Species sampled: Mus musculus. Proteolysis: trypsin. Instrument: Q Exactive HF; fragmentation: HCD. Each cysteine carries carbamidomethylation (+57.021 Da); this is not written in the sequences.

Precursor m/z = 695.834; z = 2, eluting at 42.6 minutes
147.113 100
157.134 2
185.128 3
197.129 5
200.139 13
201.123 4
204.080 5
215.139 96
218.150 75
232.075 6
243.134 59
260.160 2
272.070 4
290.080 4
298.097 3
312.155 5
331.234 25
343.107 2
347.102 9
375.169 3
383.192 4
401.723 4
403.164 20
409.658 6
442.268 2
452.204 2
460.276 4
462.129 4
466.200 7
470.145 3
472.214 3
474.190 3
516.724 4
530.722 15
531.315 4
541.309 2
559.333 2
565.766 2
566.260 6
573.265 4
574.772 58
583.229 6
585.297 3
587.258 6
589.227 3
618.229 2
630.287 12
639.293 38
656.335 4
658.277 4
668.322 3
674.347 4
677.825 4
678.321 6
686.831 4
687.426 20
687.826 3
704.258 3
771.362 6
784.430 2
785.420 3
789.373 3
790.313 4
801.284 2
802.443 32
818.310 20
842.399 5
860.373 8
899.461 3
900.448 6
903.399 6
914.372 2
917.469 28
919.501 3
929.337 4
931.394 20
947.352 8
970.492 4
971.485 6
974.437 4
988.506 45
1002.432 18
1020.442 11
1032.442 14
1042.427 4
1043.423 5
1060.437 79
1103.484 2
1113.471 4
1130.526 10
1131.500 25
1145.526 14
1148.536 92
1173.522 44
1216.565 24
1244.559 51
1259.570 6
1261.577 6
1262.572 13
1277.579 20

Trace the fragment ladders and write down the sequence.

The precursor ion (m/z 695.834, charge 2+) has a neutral mass of 1389.653 Da.

y series read C-terminus first; origin at water plus a proton (19.018):
y1 147.113: +128.095 = K
y2 218.150: +71.037 = A
y3 331.234: +113.084 = L/I
y4 460.276: +129.042 = E
y5 531.315: +71.039 = A
y7 802.443: +271.128 = tentatively D + R, order unknown
y8 917.469: +115.026 = D
y9 988.506: +71.037 = A
y10 1148.536: +160.030 = C(+57.02)
y11 1277.579: +129.043 = E
MH+ minus the last y ion: 113.08 = L/I

b-ion ladder, read starting at the N-terminus, from a single proton (1.007):
b2 243.134: +242.127 = tentatively E + L/I, or K + N, order unknown
b3 403.164: +160.030 = C(+57.02)
b? 589.227: +186.063 = tentatively W, or A + D, or E + G, order unknown
b? 704.258: +115.031 = D
b? 931.394: +227.136 = tentatively A + R, or L/I + N, or Q + V, order unknown
b? 1060.437: +129.043 = E
b? 1173.522: +113.085 = L/I
b? 1244.559: +71.037 = A
From the last b ion to the whole peptide (MH+, less water): 128.09 = K

Across the two ladders, b 704.258 to the complement of y 531.315: 156.09 = R

The peptide that matches is LECADDRAELAK, with a calculated mass of 1389.656 Da. The steps do not tell L from I, so the letters chosen there are not shown by the ladders.

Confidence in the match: secure, 99%
Peak annotations:
147.11,y1+
157.13,internal LA-CO
185.13,internal LA
200.14,y2-H2O+
201.12,y2-NH3+
204.08,internal CA-CO
215.14,a2+
218.15,y2+
232.08,internal CA
243.13,b2+
272.07,internal EC-H2O
290.08,internal EC
331.23,y3+
347.10,internal CAD
375.17,a3+
401.72,y7++
403.16,b3+
442.27,y4-H2O+
460.28,y4+
462.13,internal CADD
466.20,b8++
472.21,internal DRAE
530.72,b9++
531.32,y5+
565.77,y10-H2O++
566.26,y10-NH3++
574.77,y10++
587.26,b10++
589.23,b5+
630.29,y11-H2O++
639.29,y11++
686.83,precursor-H2O++
704.26,b6+
784.43,y7-H2O+
785.42,y7-NH3+
802.44,y7+
899.46,y8-H2O+
900.45,y8-NH3+
903.40,a8+
914.37,b8-NH3+
917.47,y8+
931.39,b8+
970.49,y9-H2O+
971.49,y9-NH3+
988.51,y9+
1032.44,a9+
1042.43,b9-H2O+
1043.42,b9-H2O+ isotope
1060.44,b9+
1130.53,y10-H2O+
1131.50,y10-NH3+
1145.53,a10+
1148.54,y10+
1173.52,b10+
1216.57,a11+
1244.56,b11+
1259.57,y11-H2O+
1277.58,y11+